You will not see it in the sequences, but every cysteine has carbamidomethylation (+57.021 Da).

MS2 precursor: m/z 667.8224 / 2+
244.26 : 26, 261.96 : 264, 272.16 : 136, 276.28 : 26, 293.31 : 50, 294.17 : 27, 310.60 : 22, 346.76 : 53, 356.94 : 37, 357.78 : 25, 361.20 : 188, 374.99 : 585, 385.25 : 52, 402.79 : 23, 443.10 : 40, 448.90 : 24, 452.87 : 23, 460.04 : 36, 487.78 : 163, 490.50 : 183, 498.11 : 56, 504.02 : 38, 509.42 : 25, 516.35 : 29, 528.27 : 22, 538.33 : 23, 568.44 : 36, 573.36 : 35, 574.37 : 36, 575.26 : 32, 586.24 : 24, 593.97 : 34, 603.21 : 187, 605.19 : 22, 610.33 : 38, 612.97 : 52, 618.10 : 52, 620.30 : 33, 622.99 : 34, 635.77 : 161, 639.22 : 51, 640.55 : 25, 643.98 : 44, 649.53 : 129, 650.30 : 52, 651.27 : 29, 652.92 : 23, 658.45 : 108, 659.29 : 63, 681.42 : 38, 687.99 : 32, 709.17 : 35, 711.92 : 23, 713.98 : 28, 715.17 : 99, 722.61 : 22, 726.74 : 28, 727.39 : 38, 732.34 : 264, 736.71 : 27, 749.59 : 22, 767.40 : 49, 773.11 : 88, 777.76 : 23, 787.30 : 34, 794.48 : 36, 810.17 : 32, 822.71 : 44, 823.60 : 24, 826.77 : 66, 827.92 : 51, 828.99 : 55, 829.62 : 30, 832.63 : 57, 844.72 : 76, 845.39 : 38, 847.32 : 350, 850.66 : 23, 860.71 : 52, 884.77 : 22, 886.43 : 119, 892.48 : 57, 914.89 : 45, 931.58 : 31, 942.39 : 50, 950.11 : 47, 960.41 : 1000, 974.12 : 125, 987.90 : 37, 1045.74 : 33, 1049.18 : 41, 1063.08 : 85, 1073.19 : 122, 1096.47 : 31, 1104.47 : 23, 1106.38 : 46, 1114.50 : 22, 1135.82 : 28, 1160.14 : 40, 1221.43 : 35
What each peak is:
261.96 → b2
361.20 → y2
374.99 → b3
603.21 → y4 or b5
715.17 → b6-NH3 or y5-NH3
732.34 → y5 or b6
845.39 → b7
847.32 → y6
942.39 → y7-H2O
960.41 → y7
1073.19 → y8
Peptide: M[Oxidation]NIIDELEWR
Confidence: firm, 99%
Alternative assignments: none in contention
Mods: oxidation on M1
Monoisotopic mass: 1333.6336 Da
Mass error: -2.5 ppm
Protein's organism: Trichococcus patagoniensis
Precursor neutral mass: 1333.630 Da
Order not shown by the fragments: M1-N2, D5-L7, W9-R10

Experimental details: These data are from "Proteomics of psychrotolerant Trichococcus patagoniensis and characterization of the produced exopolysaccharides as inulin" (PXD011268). Organism of origin: Trichococcus patagoniensis. Experimental condition: strain: DSM 18806T; material: cells; treatment: growth at 30 °C; extract: French press lysate, in-gel tryptic digest; fraction: gel slice b. Enzymatic digestion was performed using trypsin. Fragment spectra were generated by CID and measured on LTQ Orbitrap. The fragment scans are low resolution (about ±0.5 m/z).